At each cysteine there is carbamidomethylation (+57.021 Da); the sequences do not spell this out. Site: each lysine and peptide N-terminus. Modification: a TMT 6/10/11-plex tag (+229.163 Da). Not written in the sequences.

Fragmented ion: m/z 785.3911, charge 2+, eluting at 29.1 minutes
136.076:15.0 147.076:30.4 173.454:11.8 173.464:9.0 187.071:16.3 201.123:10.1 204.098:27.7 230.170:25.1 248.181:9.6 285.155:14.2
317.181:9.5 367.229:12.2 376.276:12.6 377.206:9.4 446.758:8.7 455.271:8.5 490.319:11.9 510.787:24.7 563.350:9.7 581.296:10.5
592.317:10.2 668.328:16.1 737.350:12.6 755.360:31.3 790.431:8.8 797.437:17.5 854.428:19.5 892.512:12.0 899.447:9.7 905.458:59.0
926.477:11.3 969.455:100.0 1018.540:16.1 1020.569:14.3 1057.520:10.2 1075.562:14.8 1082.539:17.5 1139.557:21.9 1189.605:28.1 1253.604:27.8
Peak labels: 147.076 -> y1 +Q | 204.098 -> y2 +G | 317.181 -> y3 +L | 377.206 -> b1 +M(+15.99) | 581.296 -> b3 +FG | 668.328 -> b4 +S | 755.360 -> b5 +S | 854.428 -> b6 +V | 969.455 -> b7 +D | 1082.539 -> b8 +L | 1139.557 -> b9 +G | 1253.604 -> b10 +N | 187.071 -> y2-NH3 | 737.350 -> b5-H2O | 790.431 -> b6-CH4SO | 905.458 -> b7-CH4SO | 1018.540 -> b8-CH4SO | 1075.562 -> b9-CH4SO | 1189.605 -> b10-CH4SO | 285.155 -> internal LGN | 230.170 -> intact tag
Ranked matches:
- M(+15.99)FGSSVDLGNLGQ (0.99)
Molecular formula: C64[13C]4H109N16[15N]O23S | Calculated monoisotopic mass: 1568.7707 Da | Precursor error: -2.0 ppm | Backbone bonds with an ion: 11 of 12 | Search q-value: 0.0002 | Taxon: Homo sapiens
Probably mixed in: HPVSLEQYLMEGSYNK/3 at m/z 785.08, with 376.276 -> y1 | 490.319 -> y2 | 563.350 -> b3 | 797.437 -> y5 | 892.512 -> b6 | 926.477 -> y6 | 1020.569 -> b7 | 1057.520 -> y7

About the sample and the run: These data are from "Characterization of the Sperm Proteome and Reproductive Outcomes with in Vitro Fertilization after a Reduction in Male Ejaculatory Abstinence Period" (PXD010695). The sample under study is from Homo sapiens. Experimental condition: material: sperm from semen; clinical group: normal. The protease used was trypsin. Mass spectrometer Orbitrap Fusion, fragmentation HCD.